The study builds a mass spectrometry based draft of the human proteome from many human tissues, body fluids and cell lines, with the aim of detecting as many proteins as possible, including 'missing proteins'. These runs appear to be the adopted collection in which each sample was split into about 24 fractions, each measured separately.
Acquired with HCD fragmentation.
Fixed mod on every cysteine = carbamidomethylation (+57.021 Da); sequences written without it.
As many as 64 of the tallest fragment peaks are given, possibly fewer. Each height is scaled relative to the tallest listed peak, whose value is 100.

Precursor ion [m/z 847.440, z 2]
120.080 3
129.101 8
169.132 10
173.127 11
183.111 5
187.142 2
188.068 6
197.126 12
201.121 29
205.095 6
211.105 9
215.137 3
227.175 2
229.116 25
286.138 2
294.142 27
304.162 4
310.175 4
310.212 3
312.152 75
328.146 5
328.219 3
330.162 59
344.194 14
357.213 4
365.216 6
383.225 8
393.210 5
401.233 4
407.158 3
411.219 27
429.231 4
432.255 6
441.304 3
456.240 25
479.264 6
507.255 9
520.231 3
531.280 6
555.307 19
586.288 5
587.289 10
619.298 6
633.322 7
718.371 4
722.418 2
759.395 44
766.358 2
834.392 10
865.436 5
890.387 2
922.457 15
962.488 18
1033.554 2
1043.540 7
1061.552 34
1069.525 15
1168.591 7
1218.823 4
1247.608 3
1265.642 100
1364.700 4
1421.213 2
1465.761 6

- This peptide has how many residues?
  A total of 14 residues.

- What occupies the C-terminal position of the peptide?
  W, tryptophan.

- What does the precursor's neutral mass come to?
  1692.865 Da, found by subtracting 1.00728 from the m/z and multiplying the difference by 2.

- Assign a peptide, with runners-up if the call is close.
  #1 EVTVPVFYPTEKVW 0.99

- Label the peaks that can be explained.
  120.080  imm(F)
169.132  internal-VP-CO
197.126  internal-VP
201.121  a2
205.095  y1
211.105  b2-H2O
229.116  b2
304.162  y2
312.152  b3-H2O
328.146  internal-PTE
330.162  b3
344.194  internal-PVF
401.233  a4
411.219  b4-H2O
429.231  b4
432.255  y3
456.240  internal-PTEK
507.255  internal-PVFY
555.307  internal-PTEKV
633.322  y10++
759.395  y6
922.457  y7
1069.525  y8
1168.591  y9
1265.642  y10
1364.700  y11
1465.761  y12

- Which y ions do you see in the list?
  y1, y2, y3, y6, y7, y8, y9, y10, y11 and y12.